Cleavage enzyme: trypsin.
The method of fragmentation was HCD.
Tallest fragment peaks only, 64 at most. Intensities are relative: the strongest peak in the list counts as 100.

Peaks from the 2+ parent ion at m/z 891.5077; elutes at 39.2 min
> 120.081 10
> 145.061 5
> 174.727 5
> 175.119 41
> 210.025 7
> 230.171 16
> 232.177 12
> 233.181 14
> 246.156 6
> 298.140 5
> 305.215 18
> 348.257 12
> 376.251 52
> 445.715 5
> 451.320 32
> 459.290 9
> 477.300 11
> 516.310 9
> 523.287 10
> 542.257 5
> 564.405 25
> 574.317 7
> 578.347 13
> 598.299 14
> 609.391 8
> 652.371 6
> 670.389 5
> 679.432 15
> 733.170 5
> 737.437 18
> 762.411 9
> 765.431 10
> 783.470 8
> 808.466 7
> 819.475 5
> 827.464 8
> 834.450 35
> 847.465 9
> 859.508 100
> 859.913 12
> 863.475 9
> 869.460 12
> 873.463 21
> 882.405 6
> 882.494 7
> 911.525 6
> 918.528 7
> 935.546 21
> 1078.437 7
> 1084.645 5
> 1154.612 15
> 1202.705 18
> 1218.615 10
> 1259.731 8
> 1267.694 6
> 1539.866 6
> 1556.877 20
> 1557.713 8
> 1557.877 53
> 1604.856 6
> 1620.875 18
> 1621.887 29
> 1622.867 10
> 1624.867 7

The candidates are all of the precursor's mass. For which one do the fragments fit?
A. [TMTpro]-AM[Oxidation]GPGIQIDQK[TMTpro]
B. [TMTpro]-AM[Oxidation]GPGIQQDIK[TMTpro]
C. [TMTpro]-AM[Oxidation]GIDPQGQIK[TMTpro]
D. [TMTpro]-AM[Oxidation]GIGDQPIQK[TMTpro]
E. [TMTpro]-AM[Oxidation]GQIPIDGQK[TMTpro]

Option: B; peptide: [TMTpro]-AM[Oxidation]GPGIQQDIK[TMTpro].

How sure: near certain, 99%
Peak annotations: whole tag at 305.215; a1 at 348.257; b1 at 376.251; y1 at 451.320; b2-CH4SO at 459.290; y6-NH3++ at 516.310; b2 at 523.287; y2 at 564.405; b5-CH4SO at 670.389; y3 at 679.432; b6-CH4SO at 783.470; a6 at 819.475; b6 at 847.465; prec-CH4SO++ at 859.508; prec-H2O++ at 882.494; b7-CH4SO at 911.525; y5-NH3 at 918.528; y5 at 935.546; b9-CH4SO at 1154.612; y8 at 1202.705; b9 at 1218.615; y9 at 1259.731; b10-CH4SO at 1267.694